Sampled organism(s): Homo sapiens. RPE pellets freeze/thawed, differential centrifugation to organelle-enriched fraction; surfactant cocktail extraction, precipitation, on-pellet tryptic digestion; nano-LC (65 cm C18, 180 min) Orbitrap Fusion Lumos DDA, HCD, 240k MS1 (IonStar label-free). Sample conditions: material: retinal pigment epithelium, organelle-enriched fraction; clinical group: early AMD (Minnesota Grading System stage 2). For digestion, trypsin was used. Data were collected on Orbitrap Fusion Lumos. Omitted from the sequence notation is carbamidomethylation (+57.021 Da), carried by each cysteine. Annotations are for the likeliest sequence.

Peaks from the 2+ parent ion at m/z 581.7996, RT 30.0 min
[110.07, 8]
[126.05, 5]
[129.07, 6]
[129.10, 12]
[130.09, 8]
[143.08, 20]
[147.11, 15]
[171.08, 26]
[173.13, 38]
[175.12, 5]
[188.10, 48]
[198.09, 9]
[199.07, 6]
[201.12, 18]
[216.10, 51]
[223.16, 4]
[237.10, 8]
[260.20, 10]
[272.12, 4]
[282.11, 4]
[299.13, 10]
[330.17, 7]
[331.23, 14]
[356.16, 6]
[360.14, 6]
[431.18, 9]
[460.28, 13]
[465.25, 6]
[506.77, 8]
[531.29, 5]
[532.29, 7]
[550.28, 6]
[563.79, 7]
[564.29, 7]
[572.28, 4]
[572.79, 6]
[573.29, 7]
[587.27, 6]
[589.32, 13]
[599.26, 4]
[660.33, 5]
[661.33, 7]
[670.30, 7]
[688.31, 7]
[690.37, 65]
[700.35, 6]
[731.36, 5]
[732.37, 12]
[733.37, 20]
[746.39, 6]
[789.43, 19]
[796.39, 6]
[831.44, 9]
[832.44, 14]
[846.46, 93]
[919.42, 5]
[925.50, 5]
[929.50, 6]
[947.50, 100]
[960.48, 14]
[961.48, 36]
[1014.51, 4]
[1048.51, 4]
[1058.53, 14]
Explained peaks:
- y9, 947.50
- y8, 846.46
- y6, 690.37
- b2, 216.10
- a2, 188.10
- int. VT-CO, 173.13
- y7, 789.43
- int. VT, 201.12
- y1, 147.11
- y3, 331.23
- y4, 460.28
- y5, 589.32
- y1-H2O, 129.10
- y2, 260.20
- b3-H2O, 299.13
- int. TEEA, 431.18
- b2-H2O, 198.09
- y1-NH3, 130.09
- prec-NH3(2+), 573.29
- int. VTE, 330.17
- prec-H2O(2+), 572.79
- int. TEE, 360.14
- y9-H2O(2+), 465.25
- b2-NH3, 199.07
- b4-H2O, 356.16
- y9-H2O, 929.50
Putative peptide: NTTGVTEEALK (almost certain, 99%)
PTMs: none
Monoisotopic mass: 1161.5877 Da
Intensity explained: 64%
Cleavages seen: 9 of 10
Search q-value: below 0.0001
Protein: Spectrin alpha chain, non-erythrocytic 1 (SPTAN1, Q13813)
Organism: Homo sapiens
Measured neutral mass: 1161.585 Da
Stretches of unproven order: N1-T2